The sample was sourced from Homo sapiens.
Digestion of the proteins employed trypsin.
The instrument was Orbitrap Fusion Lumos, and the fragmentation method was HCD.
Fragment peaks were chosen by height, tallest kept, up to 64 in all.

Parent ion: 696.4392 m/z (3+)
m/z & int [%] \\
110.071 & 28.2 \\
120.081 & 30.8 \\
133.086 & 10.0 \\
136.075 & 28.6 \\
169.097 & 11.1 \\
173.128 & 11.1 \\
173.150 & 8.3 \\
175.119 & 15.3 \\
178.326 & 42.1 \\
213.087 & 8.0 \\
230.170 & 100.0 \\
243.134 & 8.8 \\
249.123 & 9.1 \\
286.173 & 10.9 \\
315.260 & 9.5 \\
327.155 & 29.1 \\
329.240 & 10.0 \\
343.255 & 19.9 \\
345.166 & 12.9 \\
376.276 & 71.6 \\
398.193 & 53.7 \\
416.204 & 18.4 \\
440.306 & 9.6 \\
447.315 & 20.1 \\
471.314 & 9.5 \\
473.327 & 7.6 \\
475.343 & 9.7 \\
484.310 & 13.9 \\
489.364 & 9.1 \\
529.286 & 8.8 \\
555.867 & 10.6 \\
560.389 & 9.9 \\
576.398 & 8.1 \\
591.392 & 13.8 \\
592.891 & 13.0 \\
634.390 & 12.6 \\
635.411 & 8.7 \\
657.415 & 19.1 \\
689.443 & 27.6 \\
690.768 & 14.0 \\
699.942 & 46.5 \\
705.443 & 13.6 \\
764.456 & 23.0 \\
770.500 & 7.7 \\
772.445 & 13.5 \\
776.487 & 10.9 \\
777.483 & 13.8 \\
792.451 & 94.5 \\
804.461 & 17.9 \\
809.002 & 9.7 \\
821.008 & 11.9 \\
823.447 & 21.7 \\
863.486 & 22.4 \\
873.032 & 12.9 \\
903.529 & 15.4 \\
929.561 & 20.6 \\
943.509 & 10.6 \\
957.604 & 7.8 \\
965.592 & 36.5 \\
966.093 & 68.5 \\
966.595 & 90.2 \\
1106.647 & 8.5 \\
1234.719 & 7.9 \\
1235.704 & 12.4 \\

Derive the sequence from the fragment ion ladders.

The precursor at m/z 696.4392 with charge 3+ has a neutral mass of 2086.296 Da.

Starting from water plus a proton (19.018), the y series reads from the C-terminus:
y1 376.276: +357.258 = K(+229.16)
y2 447.315: +71.039 = A
y3 560.389: +113.074 = L/I
y4 689.443: +129.054 = E
y5 804.461: +115.018 = maybe D
y6 903.529: +99.068 = V
From the last y ion to the intact peptide (MH+): 1183.77 = unidentified residues

b ladder, read from the N-terminal end, beginning with a proton (1.007):
b1 343.255: +342.248 = L/I with the terminal +229.16
b2 471.314: +128.059 = Q
b4 657.415: +186.101 = possibly S + V (order not shown)
b5 770.500: +113.085 = L/I

b 770.500 plus y 903.529 differs from the neutral mass plus two protons by 414.28 = possibly G + K(+229.16) (order not shown)

These steps get as far as (+229.16)-LQ[186.101]L[414.28]V[115.018]ELAK(+229.16), leaving the gaps open. Read L as L or I.

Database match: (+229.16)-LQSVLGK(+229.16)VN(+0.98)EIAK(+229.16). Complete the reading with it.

The gap of 186.101 is SV, calculated 186.100.
The gap of 414.28 is GK(+229.16), calculated 414.279.
The gap of 115.018 is N(+0.98), calculated 115.027.
The peptide's calculated mass is 2086.297 Da.

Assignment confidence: high, 99%
What each peak is: 230.17 is cleaved tag, 315.26 is a(1), 343.26 is b(1), 376.28 is y(1), 447.32 is y(2), 471.31 is b(2), 560.39 is y(3), 592.89 is b(7)^2, 657.42 is b(4), 689.44 is y(4), 690.77 is p-NH3^3, 699.94 is b(9)^2, 764.46 is b(10)^2, 770.50 is b(5), 804.46 is y(5), 809.00 is y(11)^2, 821.01 is b(11)^2, 873.03 is y(12)^2, 903.53 is y(6)